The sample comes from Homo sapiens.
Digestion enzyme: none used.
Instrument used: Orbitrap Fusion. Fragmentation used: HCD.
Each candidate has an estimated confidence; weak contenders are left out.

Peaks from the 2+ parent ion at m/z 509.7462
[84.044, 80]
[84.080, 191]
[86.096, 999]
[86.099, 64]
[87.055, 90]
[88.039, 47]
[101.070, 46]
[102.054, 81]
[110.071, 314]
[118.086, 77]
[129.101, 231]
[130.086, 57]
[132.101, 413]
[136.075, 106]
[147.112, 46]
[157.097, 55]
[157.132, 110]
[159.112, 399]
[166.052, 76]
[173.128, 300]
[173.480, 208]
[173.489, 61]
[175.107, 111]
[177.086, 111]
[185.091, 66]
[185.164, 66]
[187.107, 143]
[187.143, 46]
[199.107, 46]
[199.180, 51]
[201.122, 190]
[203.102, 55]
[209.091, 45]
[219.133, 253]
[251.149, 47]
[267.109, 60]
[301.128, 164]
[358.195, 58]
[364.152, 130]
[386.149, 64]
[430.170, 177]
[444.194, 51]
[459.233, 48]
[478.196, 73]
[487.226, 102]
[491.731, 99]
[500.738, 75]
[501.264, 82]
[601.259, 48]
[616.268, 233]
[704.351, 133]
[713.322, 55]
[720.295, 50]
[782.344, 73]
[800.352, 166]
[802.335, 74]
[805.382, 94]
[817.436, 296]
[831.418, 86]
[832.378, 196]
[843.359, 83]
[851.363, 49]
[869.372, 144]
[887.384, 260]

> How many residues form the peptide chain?
It has 9 residues.

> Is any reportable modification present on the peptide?
No reportable modification.

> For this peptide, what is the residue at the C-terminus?
Leucine or isoleucine, written L/I.

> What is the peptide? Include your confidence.
SVYHEPSSI - 99%

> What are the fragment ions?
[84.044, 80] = immonium E-H2O
[84.080, 191] = unknown
[86.096, 999] = immonium L/I
[86.099, 64] = unknown
[87.055, 90] = unknown
[88.039, 47] = unknown
[101.070, 46] = unknown
[102.054, 81] = immonium E
[110.071, 314] = immonium H
[118.086, 77] = unknown
[129.101, 231] = unknown
[130.086, 57] = unknown
[132.101, 413] = y1
[136.075, 106] = immonium Y
[147.112, 46] = unknown
[157.097, 55] = PS-CO internal
[157.132, 110] = unknown
[159.112, 399] = a2
[166.052, 76] = unknown
[173.128, 300] = unknown
[173.480, 208] = unknown
[173.489, 61] = unknown
[175.107, 111] = unknown
[177.086, 111] = unknown
[185.091, 66] = PS internal
[185.164, 66] = unknown
[187.107, 143] = b2
[187.143, 46] = unknown
[199.107, 46] = unknown
[199.180, 51] = unknown
[201.122, 190] = y2-H2O
[203.102, 55] = unknown
[209.091, 45] = unknown
[219.133, 253] = y2
[251.149, 47] = unknown
[267.109, 60] = HE internal
[301.128, 164] = YH internal
[358.195, 58] = unknown
[364.152, 130] = unknown
[386.149, 64] = unknown
[430.170, 177] = YHE internal
[444.194, 51] = b8^2+
[459.233, 48] = a4
[478.196, 73] = unknown
[487.226, 102] = b4
[491.731, 99] = unknown
[500.738, 75] = parent-H2O^2+
[501.264, 82] = unknown
[601.259, 48] = unknown
[616.268, 233] = b5
[704.351, 133] = unknown
[713.322, 55] = b6
[720.295, 50] = unknown
[782.344, 73] = b7-H2O
[800.352, 166] = b7
[802.335, 74] = unknown
[805.382, 94] = unknown
[817.436, 296] = unknown
[831.418, 86] = unknown
[832.378, 196] = y7
[843.359, 83] = unknown
[851.363, 49] = unknown
[869.372, 144] = b8-H2O
[887.384, 260] = b8

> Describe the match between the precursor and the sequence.
A theoretical m/z of 509.7456 puts the error at +1.1 ppm.

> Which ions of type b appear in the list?
b2, b4, b5, b6, b7 and b8.

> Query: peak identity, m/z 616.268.
m/z: 616.268 | Ion: b5 | Description: the first 5 residues (SVYHE), charge 1+

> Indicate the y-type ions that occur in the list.
y1, y2 and y7.